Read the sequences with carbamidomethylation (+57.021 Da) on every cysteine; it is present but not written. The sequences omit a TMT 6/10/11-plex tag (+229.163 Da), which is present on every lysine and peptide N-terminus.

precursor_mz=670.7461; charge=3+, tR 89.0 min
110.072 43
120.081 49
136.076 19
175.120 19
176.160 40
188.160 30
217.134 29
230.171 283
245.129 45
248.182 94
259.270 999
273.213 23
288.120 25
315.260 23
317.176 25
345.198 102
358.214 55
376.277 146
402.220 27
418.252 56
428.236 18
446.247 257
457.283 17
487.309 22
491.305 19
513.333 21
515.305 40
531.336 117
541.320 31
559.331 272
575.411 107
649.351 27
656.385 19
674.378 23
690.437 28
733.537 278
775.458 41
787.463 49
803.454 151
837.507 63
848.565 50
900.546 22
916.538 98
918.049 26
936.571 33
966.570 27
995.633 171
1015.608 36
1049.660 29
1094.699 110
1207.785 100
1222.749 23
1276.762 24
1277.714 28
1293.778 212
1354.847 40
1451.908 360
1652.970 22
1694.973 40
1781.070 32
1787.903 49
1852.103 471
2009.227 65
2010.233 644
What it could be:
1) DTIPFLVFDKK (secure, 99%)
Precursor error: -0.3 ppm; Intensity explained: 55%; Cleavages seen: 10 of 10; Source protein: Spore coat protein Y (cotY, Q08311); Taxon: Bacillus subtilis; Observed mass: 2009.216 Da; Order not fixed by the main ion series: none
Marked peaks: Imm-F (120.081) | cleaved tag (230.171) | b1 (345.198) | internal IPF (358.214) | y1 (376.277) | a2 (418.252) | b2-H2O (428.236) | b2 (446.247) | internal PFLV (457.283) | a3 (531.336) | b3-H2O (541.320) | b3 (559.331) | b4 (656.385) | y2 (733.537) | a5 (775.458) | b5 (803.454) | y3 (848.565) | b6 (916.538) | y4 (995.633) | b7 (1015.608) | y5 (1094.699) | y6 (1207.785) | b9 (1277.714) | y7 (1354.847) | y8 (1451.908) | p (2010.233)

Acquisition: Origin (species): Bacillus subtilis PY79. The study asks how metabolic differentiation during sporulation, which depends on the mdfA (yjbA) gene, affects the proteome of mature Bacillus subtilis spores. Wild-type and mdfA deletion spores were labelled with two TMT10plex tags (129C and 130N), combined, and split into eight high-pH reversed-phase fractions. Experimental condition: strain: PY79; material: mature spores; extract: high pH reversed-phase peptide fraction; fraction: 7. For digestion, trypsin was used. Instrument: Orbitrap Fusion.